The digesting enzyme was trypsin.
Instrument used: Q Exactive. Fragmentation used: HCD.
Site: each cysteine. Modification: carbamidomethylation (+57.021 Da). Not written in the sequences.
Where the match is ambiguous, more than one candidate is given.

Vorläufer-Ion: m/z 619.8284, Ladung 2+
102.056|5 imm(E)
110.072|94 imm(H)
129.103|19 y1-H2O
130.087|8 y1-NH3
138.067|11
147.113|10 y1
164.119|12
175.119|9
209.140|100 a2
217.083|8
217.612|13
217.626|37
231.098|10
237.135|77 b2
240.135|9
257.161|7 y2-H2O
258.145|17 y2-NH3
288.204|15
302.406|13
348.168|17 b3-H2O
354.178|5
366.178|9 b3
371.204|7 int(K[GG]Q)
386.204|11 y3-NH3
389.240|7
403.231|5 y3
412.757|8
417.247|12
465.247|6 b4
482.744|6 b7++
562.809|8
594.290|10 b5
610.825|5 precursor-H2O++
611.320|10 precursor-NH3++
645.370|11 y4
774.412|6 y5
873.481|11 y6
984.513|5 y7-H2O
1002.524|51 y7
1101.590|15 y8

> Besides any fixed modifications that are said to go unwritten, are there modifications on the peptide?
Yes, the following: a diglycine remnant of ubiquitin on K6.

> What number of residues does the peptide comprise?
Residues: 9.

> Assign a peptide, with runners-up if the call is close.
1) HVEVEK[GG]QQK: firm, 99%